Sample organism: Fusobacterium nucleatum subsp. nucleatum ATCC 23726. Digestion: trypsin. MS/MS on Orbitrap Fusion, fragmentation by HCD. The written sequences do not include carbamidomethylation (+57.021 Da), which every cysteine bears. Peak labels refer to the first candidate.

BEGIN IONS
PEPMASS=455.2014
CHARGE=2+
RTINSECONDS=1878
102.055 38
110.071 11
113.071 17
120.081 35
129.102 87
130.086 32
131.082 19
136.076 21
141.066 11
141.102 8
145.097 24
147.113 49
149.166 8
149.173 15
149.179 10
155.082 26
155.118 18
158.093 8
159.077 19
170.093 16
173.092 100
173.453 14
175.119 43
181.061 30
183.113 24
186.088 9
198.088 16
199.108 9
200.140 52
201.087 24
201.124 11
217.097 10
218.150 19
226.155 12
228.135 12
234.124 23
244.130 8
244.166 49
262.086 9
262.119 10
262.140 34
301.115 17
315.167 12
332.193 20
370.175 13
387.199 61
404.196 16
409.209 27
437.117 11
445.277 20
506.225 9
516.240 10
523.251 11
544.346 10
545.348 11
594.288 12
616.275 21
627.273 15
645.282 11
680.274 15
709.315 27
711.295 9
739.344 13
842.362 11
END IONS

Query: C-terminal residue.
It is lysine (K).

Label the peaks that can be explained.
y1 +K: 147.113
y2 +D: 262.140
y3 +F: 409.209
y4 +N: 523.251
y5 +A: 594.288
y6 +D: 709.315
b2 +AE: 201.087
y1-H2O: 129.102
y1-NH3: 130.086
y2-H2O: 244.130
y4-NH3: 506.225
a2: 173.092
internal DAN: 301.115
immonium E: 102.055
immonium F: 120.081

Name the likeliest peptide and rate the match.
AEDANFDK
Reliability: very strong

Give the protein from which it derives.
peptidylprolyl isomerase (DNF10_01960, A0A323U055), residues 534 to 541 (other genes whose proteins hold it: 3).